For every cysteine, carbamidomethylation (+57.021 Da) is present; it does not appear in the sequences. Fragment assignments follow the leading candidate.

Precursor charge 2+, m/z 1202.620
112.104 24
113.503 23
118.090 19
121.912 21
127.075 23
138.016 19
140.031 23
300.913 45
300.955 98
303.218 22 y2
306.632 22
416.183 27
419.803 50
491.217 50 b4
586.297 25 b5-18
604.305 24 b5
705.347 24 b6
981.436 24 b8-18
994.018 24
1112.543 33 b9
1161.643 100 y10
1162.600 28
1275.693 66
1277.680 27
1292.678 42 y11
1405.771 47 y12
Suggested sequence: TPYELTYMLMPLFVSEADRK [probable, 90%]
PTMs: none
Elemental formula: C110H170N24O32S2
Calculated mass: 2403.1854 Da
Share of listed intensity explained: 42%
Bonds covered: 7 of 19
Precursor neutral mass: 2403.225 Da

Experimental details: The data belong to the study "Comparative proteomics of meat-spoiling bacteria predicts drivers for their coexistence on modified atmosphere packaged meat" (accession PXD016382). Sample conditions: material: bacterial cells; medium: meat simulation medium; time: exponential growth phase. Digestion enzyme: trypsin. Spectra from Q Exactive HF-X, fragmentation method HCD.